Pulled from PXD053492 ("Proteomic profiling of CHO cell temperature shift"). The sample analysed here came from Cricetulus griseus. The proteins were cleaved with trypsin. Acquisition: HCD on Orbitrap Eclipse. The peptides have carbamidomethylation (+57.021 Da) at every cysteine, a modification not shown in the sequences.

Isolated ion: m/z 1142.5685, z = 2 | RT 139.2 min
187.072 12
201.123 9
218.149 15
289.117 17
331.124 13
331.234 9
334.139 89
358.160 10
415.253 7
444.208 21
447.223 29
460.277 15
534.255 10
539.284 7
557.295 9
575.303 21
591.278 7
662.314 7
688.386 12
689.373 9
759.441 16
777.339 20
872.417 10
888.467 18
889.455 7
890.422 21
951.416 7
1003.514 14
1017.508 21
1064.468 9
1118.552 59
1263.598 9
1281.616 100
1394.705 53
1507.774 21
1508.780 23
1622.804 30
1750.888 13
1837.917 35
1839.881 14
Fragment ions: y2 218.15, y3 331.23, y4 460.28, y5 575.30, y6 688.39, y8 888.47, y9 1017.51, y10 1118.55, y11 1281.62, y12 1394.71, y13 1507.77, y14 1622.80, y15 1750.89, y16 1837.92, b2 187.07, b3 334.14, b4 447.22, b5 534.26, b6 662.31, b7 777.34, b8 890.42, b9 1003.51, y2-17 201.12, y5-18 557.30, y11-18 1263.60, b8-18 872.42, int. SQD 331.12, int. LDE 358.16, int. LSQD 444.21, y13 M+1 1508.78
Sequence: DAFLSQDLLYTEEALDEIAK
Estimated probability: 90%
Chemical formula: C102H158N22O37
Precursor error: +2.9 ppm
Matched intensity: 88%
Backbone bonds with an ion: 16 of 19
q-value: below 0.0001
Order not fixed by the main ion series: D1-A2, E13-A14, A19-K20